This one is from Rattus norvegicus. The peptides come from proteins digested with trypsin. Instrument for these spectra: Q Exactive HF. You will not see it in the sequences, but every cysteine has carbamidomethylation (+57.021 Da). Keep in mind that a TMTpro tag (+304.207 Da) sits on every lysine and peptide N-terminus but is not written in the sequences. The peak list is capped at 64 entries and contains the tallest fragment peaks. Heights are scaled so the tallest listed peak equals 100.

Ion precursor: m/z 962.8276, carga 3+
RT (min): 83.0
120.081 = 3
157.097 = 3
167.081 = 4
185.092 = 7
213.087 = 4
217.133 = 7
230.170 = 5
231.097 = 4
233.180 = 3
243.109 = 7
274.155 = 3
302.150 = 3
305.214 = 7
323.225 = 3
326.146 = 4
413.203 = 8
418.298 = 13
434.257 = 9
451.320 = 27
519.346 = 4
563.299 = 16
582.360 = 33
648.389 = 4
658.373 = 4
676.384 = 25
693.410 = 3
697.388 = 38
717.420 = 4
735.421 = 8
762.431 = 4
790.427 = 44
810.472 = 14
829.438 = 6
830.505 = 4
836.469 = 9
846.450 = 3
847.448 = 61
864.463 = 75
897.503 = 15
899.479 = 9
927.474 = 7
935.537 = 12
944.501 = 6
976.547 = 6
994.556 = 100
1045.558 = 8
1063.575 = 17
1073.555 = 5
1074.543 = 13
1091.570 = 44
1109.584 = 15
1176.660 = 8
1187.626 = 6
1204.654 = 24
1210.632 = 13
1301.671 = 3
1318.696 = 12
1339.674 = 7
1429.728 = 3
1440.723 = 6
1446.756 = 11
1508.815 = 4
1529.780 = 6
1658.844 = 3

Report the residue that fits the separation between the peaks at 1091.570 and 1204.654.
With a residue mass of 113.084, leucine or isoleucine (L/I) matches the gap of 113.084.

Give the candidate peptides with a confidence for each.
- EELNGPFLNQTETDPSLDMK (secure)

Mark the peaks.
* 994.556 = y_6
* 847.448 = b_5
* 1091.570 = b_7
* 790.427 = b_4
* 697.388 = y_3
* 582.360 = y_2
* 451.320 = y_1
* 676.384 = b_3
* 1204.654 = b_8
* 1063.575 = a_7
* 563.299 = b_2
* 897.503 = y_5
* 1109.584 = y_7
* 810.472 = y_4
* 1074.543 = b_7-NH3
* 1210.632 = y_8
* 1318.696 = b_9
* 1446.756 = b_10
* 434.257 = b_1
* 413.203 = internal DPSL
* 1176.660 = a_8
* 243.109 = internal NQ
* 927.474 = b_6-NH3
* 185.092 = internal PS
* 305.214 = whole tag
* 1339.674 = y_9
* 976.547 = y_6-H2O
* 1529.780 = b_11-H2O
* 1440.723 = y_10
* 944.501 = b_6
* 829.438 = b_5-H2O
* 1187.626 = b_8-NH3
* 1073.555 = b_7-H2O
* 213.087 = internal DP
* 658.373 = b_3-H2O
* 231.097 = internal TE
* 648.389 = a_3
* 762.431 = a_4
* 167.081 = internal PS-H2O
* 1301.671 = b_9-NH3
* 1658.844 = b_12-H2O
* 157.097 = internal PS-CO
* 120.081 = Imm-F
* 1429.728 = b_10-NH3
* 302.150 = internal GPF

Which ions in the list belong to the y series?
y1, y2, y3, y4, y5, y6, y7, y8, y9 and y10.